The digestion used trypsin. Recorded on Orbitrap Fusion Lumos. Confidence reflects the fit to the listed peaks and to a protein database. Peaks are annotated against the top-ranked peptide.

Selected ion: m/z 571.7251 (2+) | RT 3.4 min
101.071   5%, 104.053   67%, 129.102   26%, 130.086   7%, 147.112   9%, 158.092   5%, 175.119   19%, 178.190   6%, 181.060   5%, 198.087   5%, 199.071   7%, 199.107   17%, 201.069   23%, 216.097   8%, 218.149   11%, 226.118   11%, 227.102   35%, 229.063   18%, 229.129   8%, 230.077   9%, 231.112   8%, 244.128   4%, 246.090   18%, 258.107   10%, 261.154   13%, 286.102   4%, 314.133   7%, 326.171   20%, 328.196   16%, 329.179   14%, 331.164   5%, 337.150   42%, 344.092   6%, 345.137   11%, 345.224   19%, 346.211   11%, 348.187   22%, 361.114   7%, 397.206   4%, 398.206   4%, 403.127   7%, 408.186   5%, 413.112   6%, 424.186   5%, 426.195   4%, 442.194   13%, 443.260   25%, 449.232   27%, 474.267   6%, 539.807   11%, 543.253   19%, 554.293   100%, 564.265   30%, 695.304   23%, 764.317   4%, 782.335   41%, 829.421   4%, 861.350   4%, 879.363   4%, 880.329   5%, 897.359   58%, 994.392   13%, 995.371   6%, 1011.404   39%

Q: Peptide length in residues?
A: Number of residues: 10.

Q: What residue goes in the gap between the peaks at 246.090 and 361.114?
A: The two peaks differ by 115.024; this matches aspartate (D), residue mass 115.027.

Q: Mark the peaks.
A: 104.053 (imm(M)), 897.359 (y8), 782.335 (y7), 1011.404 (y9), 564.265 (y5), 449.232 (y4), 129.102 (y1-H2O), 695.304 (y6), 348.187 (y3), 246.090 (b2), 229.063 (b2-NH3), 994.392 (y9-NH3), 261.154 (y2), 230.077 (int ND), 147.112 (y1), 130.086 (y1-NH3), 361.114 (b3), 344.092 (b3-NH3), 880.329 (y8-NH3), 331.164 (y3-NH3), 879.363 (y8-H2O), 244.128 (y2-NH3), 764.317 (y7-H2O)

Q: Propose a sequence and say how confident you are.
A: MNDSMDTSNK
Chance of being right: 99%
Competing matches: nothing close

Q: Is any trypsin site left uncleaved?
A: No missed sites.

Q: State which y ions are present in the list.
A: y1, y2, y3, y4, y5, y6, y7, y8 and y9.

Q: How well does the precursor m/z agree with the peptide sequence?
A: By calculation the m/z is 571.7263, which means an error of -2.0 ppm.

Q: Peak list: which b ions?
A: b2 and b3.